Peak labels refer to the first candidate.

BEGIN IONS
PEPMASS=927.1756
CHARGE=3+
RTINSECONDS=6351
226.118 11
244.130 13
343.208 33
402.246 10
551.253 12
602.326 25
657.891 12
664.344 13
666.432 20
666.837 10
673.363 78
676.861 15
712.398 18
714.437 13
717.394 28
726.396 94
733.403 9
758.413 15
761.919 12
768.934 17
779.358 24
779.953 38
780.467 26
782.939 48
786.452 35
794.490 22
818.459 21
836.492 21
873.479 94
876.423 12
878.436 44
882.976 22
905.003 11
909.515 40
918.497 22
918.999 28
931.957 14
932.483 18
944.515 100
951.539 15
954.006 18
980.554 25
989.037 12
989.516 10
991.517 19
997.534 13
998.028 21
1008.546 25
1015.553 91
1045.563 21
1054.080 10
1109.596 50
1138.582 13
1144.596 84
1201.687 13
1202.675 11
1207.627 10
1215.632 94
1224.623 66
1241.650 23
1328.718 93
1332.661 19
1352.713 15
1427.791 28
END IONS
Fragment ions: 244.130 -> int DK; 343.208 -> b3; 402.246 -> y3; 602.326 -> y5; 666.432 -> b6; 673.363 -> y6; 676.861 -> b12(2+); 717.394 -> b13-H2O(2+); 726.396 -> b13(2+); 782.939 -> b14(2+); 786.452 -> y7; 794.490 -> b7; 818.459 -> b15(2+); 873.479 -> y8; 882.976 -> b16(2+); 909.515 -> b8; 918.497 -> b17(2+); 918.999 -> b17(2+) iso1; 944.515 -> y9; 980.554 -> b9; 997.534 -> b19(2+); 998.028 -> b19(2+) iso1; 1015.553 -> y10; 1045.563 -> b20-NH3(2+); 1054.080 -> b20(2+); 1109.596 -> b10; 1144.596 -> y11; 1215.632 -> y12; 1224.623 -> b11; 1328.718 -> y13; 1352.713 -> b12; 1427.791 -> y14
Best candidate: SVRPLLQDAEDKVLAEAASIAAEQVR, probability 90%
Elemental formula: C119H203N35O41
Calculated monoisotopic mass: 2778.4876 Da
Precursor mass error: +6.3 ppm
Bond coverage: 18 of 25
From protein: ParB-like partition protein (Pden_5036, A1BC52)
Species: Paracoccus denitrificans
Observed mass: 2778.505 Da

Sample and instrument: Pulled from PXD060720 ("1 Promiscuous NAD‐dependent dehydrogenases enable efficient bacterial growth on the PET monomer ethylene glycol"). Sample organism: Paracoccus denitrificans SD1. Sample details: material: cells. Digestion protease: trypsin. Acquisition: HCD on Orbitrap Exploris 480.